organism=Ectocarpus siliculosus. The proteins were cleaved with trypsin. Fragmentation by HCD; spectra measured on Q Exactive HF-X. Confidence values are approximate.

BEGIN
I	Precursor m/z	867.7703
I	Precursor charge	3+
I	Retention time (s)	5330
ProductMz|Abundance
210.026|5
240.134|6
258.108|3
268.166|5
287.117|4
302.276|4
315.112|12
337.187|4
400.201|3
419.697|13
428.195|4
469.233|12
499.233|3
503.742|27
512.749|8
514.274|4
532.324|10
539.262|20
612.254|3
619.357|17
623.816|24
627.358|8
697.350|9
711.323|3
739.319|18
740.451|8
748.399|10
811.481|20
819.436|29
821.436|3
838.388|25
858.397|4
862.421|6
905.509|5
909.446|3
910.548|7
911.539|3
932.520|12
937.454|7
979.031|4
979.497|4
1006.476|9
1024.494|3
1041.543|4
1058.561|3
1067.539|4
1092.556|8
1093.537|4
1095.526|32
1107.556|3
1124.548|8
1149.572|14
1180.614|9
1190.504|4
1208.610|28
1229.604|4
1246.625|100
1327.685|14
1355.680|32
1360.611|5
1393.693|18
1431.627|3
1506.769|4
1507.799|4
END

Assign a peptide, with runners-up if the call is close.
- RYSSGGMVVSALFPGC[Carbamidomethyl]IAESPLFR (0.99)

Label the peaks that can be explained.
532.324 [y4+], 619.357 [y5+], 748.399 [y6+], 819.436 [y7+], 932.520 [y8+], 1092.556 [y9+], 1149.572 [y10+], 1246.625 [y11+], 623.816 [y11++], 1393.693 [y12+], 697.350 [y12++], 1506.769 [y13+], 739.319 [b7+], 838.388 [b8+], 419.697 [b8++], 937.454 [b9+], 469.233 [b9++], 1024.494 [b10+], 512.749 [b10++], 1095.526 [b11+], 1208.610 [b12+], 1355.680 [b13+], 1229.604 [y11-NH3+], 1006.476 [b10-H2O+], 503.742 [b10-H2O++], 539.262 [b11-H2O++], 711.323 [a7+], 1180.614 [a12+], 1327.685 [a13+], 315.112 [PGC[Carbamidomethyl] internal], 428.195 [PGC[Carbamidomethyl]I internal], 499.233 [PGC[Carbamidomethyl]IA internal]